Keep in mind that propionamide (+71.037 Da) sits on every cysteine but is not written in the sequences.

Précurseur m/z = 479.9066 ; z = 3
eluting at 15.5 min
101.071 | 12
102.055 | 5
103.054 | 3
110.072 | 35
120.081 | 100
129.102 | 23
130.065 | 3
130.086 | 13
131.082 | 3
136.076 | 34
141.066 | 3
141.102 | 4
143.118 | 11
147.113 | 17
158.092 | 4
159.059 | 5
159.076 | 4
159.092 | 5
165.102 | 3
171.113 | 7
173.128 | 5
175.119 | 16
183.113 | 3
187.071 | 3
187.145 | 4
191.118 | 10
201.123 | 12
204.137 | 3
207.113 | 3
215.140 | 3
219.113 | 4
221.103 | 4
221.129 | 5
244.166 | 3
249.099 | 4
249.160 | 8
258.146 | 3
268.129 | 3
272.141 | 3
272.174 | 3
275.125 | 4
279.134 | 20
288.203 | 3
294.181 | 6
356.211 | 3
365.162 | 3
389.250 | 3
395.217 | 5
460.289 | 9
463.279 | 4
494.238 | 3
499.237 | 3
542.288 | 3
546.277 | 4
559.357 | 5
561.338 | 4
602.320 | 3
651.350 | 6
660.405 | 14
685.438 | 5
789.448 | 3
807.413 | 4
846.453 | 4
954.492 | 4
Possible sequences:
  FAQHFTHQFFK (strong, 90%)
Theoretical neutral mass: 1436.6990 Da; Precursor mass error: -0.7 ppm; Explained intensity: 46%; Cleavages seen: 7 of 10; Observed mass: 1436.698 Da
What each peak is: 101.071 [imm Q]; 110.072 [imm H]; 120.081 [imm F]; 129.102 [y1-H2O]; 130.086 [y1-NH3]; 147.113 [y1]; 191.118 [a2]; 219.113 [b2]; 221.129 [y3++]; 294.181 [y2]; 499.237 [b8++]; 546.277 [y8++]; 807.413 [y6]; 954.492 [y7]

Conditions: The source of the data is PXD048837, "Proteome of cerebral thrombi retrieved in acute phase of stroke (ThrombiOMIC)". The sample comes from Homo sapiens. Sample details: material: cerebral thrombus; clinical group: acute ischemic stroke with large vessel occlusion; treatment: mechanical thrombectomy; extract: gel portion 130-40 kDa, in-gel tryptic digest. Enzyme: trypsin. Fragmentation was carried out by HCD, with Q Exactive as the instrument.